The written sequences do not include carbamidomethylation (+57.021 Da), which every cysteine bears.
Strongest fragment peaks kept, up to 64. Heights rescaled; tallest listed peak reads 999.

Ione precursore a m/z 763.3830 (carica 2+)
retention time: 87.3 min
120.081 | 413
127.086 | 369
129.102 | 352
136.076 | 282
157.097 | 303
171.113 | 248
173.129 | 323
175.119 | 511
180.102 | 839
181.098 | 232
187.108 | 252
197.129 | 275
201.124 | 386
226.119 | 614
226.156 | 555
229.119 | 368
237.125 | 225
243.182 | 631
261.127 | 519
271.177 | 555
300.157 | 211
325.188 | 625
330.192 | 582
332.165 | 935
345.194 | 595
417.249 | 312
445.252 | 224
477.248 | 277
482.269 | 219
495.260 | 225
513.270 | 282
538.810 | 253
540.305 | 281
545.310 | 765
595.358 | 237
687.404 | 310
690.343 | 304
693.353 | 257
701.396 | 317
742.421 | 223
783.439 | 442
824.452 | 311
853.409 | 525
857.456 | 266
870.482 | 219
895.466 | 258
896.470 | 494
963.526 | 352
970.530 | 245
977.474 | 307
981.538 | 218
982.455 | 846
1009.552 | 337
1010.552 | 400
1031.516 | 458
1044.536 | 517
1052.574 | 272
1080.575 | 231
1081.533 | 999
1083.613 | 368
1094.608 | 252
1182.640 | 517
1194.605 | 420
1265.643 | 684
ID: LM[Oxidation]ALVEYSADEIR
P(correct): 0.99
Lower-ranked matches: none
Modifications: oxidation on M2
Calculated mass: 1524.7494 Da
Explained intensity: 29%
Cleavages seen: 8 of 12
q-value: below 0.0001
Source protein: Polyketide synthase Pks13 (pks13, I6X8D2)
Location: 844-856
Neutral mass: 1524.751 Da
Residues whose order the peaks leave open: L1-M2, S8-D10, E11-I12
Fragment assignments: 1081.533 y9 | 332.165 b3 | 982.455 y8 | 1265.643 y11 | 271.177 y2-NH3 | 853.409 y7 | 261.127 b2 | 175.119 y1 | 1194.605 y10 | 417.249 y3 | 690.343 y6 | 136.076 Y immonium | 197.129 b2-CH4SO | 445.252 b4

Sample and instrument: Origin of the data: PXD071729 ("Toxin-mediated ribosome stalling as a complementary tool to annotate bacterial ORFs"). Derived from Mycobacterium tuberculosis H37Rv. Proteolysis: trypsin. Spectra from Orbitrap Eclipse.